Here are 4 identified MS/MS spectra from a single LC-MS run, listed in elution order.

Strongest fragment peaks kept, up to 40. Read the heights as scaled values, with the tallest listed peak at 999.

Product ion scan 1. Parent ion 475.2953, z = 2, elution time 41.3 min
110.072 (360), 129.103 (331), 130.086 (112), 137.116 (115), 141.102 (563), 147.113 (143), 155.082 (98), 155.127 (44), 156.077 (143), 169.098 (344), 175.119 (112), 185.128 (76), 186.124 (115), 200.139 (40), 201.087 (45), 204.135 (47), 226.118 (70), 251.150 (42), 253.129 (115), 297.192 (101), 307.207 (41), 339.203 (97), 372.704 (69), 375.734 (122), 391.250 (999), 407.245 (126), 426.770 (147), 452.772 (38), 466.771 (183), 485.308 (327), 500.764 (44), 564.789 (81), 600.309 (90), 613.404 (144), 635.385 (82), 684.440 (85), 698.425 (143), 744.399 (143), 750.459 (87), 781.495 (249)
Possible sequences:
  PAPAKPVAAK	99%
Fragment annotation: 129.103 is y1-18; 130.086 is y1-17; 141.102 is a2; 147.113 is y1; 169.098 is b2; 200.139 is y2-18; 297.192 is int. PAK; 307.207 is y6^2; 339.203 is int. PVAA; 391.250 is y8^2; 426.770 is y9^2; 485.308 is y5; 613.404 is y6; 684.440 is y7; 781.495 is y8

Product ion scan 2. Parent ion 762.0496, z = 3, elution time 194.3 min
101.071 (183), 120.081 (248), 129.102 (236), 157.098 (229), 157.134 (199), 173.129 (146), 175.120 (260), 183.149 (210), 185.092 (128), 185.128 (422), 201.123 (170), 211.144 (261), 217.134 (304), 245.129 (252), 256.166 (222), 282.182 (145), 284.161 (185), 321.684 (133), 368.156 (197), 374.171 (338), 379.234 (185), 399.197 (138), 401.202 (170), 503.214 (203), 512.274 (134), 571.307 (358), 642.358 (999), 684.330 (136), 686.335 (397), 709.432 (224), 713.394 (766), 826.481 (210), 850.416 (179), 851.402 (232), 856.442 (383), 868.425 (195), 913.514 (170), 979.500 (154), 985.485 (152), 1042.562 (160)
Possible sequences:
  QQQLAGNGAPFEESLAPLQER at M+1	90%
Fragment annotation: 101.071 is a1; 120.081 is immonium F; 175.120 is y1; 282.182 is int. LAP; 321.684 is y5^2; 368.156 is b3-17; 374.171 is int. PFE; 401.202 is int. ESLA; 503.214 is int. PFEE; 642.358 is y5; 713.394 is y6; 826.481 is y7; 850.416 is b9-18; 851.402 is b9-17; 868.425 is b9; 913.514 is y8; 1042.562 is y9

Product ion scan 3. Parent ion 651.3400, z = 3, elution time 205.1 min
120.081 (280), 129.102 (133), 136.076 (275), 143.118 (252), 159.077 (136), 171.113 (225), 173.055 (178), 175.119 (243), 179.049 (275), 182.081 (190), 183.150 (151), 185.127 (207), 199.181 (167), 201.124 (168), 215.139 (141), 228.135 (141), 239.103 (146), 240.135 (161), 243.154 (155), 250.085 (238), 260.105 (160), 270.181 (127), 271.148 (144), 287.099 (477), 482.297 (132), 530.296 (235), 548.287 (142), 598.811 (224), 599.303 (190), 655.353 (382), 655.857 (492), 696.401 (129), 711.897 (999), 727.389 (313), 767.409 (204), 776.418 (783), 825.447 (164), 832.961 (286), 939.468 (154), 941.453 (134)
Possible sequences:
  DGNLELLTRPDTPPWAR at M+1	90%
Fragment annotation: 173.055 is b2; 175.119 is y1; 215.139 is int. LT; 228.135 is int. NL; 287.099 is b3; 548.287 is y9^2; 598.811 is y10^2; 655.353 is y11^2; 655.857 is y11^2+i; 711.897 is y12^2; 727.389 is y6; 767.409 is y13-18^2; 776.418 is y13^2; 832.961 is y14^2; 939.468 is y8

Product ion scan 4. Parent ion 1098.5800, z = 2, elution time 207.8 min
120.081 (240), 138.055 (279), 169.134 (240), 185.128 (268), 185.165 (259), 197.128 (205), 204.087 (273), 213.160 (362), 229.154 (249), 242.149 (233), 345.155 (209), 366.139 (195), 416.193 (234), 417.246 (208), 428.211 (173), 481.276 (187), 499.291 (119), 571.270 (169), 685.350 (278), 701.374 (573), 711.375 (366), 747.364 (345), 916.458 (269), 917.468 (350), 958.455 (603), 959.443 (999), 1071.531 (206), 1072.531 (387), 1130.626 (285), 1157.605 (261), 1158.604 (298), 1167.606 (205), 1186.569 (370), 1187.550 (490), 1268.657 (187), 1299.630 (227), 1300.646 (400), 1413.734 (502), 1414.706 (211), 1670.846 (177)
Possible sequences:
  LVGQGASAVLLDLPN(deam)SGGEAQAK	90%
Fragment annotation: 185.165 is a2; 213.160 is b2; 417.246 is y4; 747.364 is y8; 959.443 is y10; 1072.531 is y11; 1187.550 is y12; 1300.646 is y13; 1413.734 is y14; 1670.846 is y17

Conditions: The sample is from Homo sapiens. Experimental condition: material: formalin-fixed paraffin-embedded tumor tissue; clinical group: diffuse large B-cell lymphoma; mixed: patient tumor and super-SILAC cell line standard; extract: tryptic peptides, strong anion exchange fractionation. Proteins were digested with trypsin. Fragmentation was done with HCD.